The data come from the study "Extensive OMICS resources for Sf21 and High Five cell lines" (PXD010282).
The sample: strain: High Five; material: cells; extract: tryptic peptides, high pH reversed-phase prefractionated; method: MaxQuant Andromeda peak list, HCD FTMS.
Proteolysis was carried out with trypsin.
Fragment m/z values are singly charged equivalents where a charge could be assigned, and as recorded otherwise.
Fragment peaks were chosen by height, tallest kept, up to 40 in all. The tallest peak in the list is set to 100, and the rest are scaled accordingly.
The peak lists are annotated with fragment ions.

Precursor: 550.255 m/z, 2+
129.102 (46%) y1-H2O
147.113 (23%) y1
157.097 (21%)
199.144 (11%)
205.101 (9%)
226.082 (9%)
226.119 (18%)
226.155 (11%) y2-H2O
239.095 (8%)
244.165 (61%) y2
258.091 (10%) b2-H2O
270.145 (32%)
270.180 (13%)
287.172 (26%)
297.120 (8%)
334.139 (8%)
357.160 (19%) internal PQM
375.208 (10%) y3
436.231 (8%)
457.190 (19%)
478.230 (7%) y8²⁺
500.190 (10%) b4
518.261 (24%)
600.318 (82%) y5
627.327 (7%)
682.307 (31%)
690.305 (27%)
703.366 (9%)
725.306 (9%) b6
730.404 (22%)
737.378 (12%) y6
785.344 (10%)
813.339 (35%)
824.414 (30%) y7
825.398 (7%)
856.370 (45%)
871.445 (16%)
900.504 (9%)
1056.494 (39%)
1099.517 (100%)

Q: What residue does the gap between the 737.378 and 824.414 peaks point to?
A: gap=87.036; residue=serine (S); residue mass=87.032

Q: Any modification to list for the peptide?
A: Yes. To be listed: carbamylation on the N-terminus.

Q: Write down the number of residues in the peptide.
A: 9 amino acid residues.

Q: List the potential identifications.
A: (carb)-TMSHPQMPK
Estimated confidence: 0.90
Close rivals: none

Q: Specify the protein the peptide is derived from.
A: T-complex protein 1 subunit epsilon (LOC118279920, A0A9R0F2X2, Spodoptera frugiperda), residues 234 to 242 (not unique: other genes encoding it, 2).

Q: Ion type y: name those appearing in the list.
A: y1, y2, y3, y5, y6, y7 and y8.

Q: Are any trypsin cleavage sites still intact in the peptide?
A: It has none.

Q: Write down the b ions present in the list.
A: b4 and b6.